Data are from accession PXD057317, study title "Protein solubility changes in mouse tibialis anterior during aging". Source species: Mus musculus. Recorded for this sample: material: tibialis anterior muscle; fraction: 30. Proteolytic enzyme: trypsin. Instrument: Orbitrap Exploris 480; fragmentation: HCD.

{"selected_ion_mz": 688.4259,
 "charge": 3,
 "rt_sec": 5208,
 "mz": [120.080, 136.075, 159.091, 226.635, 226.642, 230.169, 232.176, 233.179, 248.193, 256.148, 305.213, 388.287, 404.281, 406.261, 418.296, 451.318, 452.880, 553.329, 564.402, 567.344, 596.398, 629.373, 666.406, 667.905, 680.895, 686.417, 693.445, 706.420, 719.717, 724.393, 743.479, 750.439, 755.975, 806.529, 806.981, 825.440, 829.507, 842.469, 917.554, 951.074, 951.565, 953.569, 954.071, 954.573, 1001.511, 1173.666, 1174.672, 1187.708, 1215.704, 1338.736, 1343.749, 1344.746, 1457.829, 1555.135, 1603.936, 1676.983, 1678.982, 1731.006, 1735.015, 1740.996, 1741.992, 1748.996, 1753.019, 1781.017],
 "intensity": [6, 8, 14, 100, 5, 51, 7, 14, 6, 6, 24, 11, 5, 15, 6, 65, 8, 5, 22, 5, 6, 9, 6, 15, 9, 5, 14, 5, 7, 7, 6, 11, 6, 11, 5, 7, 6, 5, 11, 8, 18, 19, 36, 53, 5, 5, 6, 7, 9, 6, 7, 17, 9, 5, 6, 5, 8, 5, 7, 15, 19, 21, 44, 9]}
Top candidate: [+304.2071]-TFGGGTK[+304.2071]LEIK[+304.2071]
P(correct): 0.50
Other contenders: [+304.2071]-TFGGGTK[+304.2071]LELK[+304.2071] (0.50)
The sequence fits with Ile and with Leu.
Annotation (first sequence): imm F (120.080), cleaved tag (305.213), b1 (406.261), y1 (451.318), b2 (553.329), y2 (564.402), b7++ (629.373), y3 (693.445), b5 (724.393), b9++ (750.439), y9++ (755.975), y4 (806.529), b10++ (806.981), b6 (825.440), y10++ (829.507)